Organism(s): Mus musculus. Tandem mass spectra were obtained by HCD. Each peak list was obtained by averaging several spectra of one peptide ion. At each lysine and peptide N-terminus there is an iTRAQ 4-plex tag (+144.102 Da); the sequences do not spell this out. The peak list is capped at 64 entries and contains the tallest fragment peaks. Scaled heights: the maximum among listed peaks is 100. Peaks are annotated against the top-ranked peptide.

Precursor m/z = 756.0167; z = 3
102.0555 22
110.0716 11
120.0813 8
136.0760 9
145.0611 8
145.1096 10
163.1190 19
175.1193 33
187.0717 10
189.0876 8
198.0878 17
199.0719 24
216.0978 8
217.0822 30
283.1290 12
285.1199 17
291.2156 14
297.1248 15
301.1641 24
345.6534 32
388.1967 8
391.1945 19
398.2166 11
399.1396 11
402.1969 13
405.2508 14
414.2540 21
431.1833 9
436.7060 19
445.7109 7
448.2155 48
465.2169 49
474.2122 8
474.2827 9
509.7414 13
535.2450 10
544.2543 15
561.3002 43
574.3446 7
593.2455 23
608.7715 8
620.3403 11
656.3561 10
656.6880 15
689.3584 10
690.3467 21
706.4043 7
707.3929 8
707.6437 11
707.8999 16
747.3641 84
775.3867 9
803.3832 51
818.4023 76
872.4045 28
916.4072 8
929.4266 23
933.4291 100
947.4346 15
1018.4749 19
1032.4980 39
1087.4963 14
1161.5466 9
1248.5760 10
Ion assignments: 175.1193: y1 | 391.1945: y3 | 448.2155: y4 | 561.3002: y5 | 690.3467: y6 | 747.3641: y7 | 818.4023: y8 | 933.4291: y9 | 1032.4980: y10 | 1161.5466: y11 | 1248.5760: y12 | 399.1396: b2 | 593.2455: b4 | 803.3832: b6 | 947.4346: b8 | 1018.4749: b9 | 216.0978: y4-NH3++ | 916.4072: y9-NH3 | 301.1641: b2-H3PO4 | 398.2166: b3-H3PO4 | 872.4045: b7-H2O | 929.4266: b8-H2O | 1087.4963: b10-H2O | 775.3867: a6 | 145.0611: int. SG | 187.0717: int. DA | 189.0876: int. SE-CO | 199.0719: int. SE-H2O | 217.0822: int. SE | 405.2508: int. PPPL | 431.1833: int. SEVD | 102.0555: E immonium | 145.1096: whole tag
Best hit: SS[Phospho]PPPLSGASEVDAGELGSER [fairly confident, 90%] / S[Phospho]SPPPLSGASEVDAGELGSER [doubtful, 10%]
Positional isomers that this scan does not fully resolve.
PTMs: phosphorylation on S2
Elemental formula: C88[13C]3H149N25[15N]O39P
Monoisotopic mass: 2265.0284 Da
From protein: Protein C-mannosyl-transferase DPY19L1 (Dpy19l1, A6X919)
Species: Mus musculus
Residues the ladder does not order: S1-S2, P5-L6, S7-G8, S19-E20